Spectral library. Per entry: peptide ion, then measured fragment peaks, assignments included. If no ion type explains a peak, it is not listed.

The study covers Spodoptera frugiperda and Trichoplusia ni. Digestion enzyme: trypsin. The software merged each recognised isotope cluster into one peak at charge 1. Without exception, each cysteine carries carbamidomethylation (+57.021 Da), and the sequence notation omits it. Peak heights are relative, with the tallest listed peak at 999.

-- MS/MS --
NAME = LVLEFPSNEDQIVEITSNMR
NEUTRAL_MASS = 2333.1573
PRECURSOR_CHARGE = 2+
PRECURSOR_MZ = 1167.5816
#Product m/z,Relative,Annotation
1732.82,999,y15
213.16,623,b2
243.13,456,internal-LE
185.16,385,a2
949.48,369,y8
850.41,355,y7
608.28,354,y5
390.20,314,internal-LEF
1190.62,281,y10
326.24,252,b3
721.37,251,y6
1062.57,181,y9
1305.65,177,y11
342.20,177,internal-VLE
455.29,172,b4
120.08,170,immonium F
446.15,156,internal-SNED
175.12,154,y1
229.12,153,internal-VE
1434.68,130,y12
1635.76,119,y14
331.13,112,internal-SNE
543.20,111,internal-PSNED
507.24,105,y4
1879.90,105,y16
1714.80,102,y15-H2O
215.14,92,internal-IT
428.18,92,internal-PSNE
Confidence in the match: 99%

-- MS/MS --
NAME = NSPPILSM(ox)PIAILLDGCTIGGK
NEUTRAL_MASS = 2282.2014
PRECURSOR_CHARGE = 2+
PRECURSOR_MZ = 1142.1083
#Product m/z,Relative,Annotation
2018.14,999,y20-CH4SO
1427.79,979,y14
692.34,869,y7
308.20,811,internal-PPI
421.28,617,internal-PPIL
2082.13,587,y20
261.16,560,y3
1033.53,468,y10
920.45,376,y9
197.13,376,internal-TI-H2O
1217.66,334,y12
807.36,332,y8
374.24,246,y4
299.14,245,b3
211.14,224,internal-PI
1146.63,223,y11
129.10,211,y1-H2O
183.15,209,internal-PI-CO
622.36,183,b6
1597.85,183,y16-CH4SO
655.35,167,internal-PPILSM(ox)
1661.86,167,y16
475.29,153,y5
147.11,151,y1
281.12,136,b3-H2O
635.32,120,y6
396.19,119,b4
1510.83,118,y15-CH4SO
282.18,115,internal-PIA
204.13,114,y2
1710.94,98,y17-CH4SO
215.14,95,internal-TI
605.33,95,b6-NH3
130.09,94,y1-NH3
195.11,93,internal-PP
604.35,84,b6-H2O
202.08,83,b2
187.14,82,internal-TI-CO
Confidence in the match: 99%